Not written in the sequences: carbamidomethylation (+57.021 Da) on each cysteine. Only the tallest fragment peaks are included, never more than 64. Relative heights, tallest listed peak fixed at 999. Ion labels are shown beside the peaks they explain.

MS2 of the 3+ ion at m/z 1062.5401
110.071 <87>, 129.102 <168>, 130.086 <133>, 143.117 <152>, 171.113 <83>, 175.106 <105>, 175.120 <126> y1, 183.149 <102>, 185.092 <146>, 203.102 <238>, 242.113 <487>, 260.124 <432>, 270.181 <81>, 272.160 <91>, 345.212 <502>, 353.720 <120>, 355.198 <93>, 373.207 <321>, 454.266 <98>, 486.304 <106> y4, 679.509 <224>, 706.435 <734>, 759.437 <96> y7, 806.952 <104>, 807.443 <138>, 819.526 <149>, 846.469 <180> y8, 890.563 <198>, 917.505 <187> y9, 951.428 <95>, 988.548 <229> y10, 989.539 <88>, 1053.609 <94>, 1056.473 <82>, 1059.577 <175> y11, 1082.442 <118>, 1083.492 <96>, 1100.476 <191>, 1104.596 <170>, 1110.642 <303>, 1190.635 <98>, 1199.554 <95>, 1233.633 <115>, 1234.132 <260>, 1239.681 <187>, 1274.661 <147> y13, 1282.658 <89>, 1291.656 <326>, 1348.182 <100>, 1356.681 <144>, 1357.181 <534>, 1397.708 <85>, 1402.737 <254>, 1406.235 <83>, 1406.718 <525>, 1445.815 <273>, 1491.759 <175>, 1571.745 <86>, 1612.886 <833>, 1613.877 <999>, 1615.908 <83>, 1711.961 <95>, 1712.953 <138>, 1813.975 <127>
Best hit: LKDDLGTITNKCEEFFSQAAASSSVPTLR
Certainty: 90%
PTMs: only the fixed ones
Matched intensity: 9%
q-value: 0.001
Protein's organism: Homo sapiens
Order taken from the database: L1-F16, S17-Q18, S23-V25, P26-L28

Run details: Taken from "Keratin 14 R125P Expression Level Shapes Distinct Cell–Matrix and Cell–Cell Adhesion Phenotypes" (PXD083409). Species sampled: Homo sapiens. The proteins had been digested by trypsin. For these measurements the instrument was Q Exactive HF.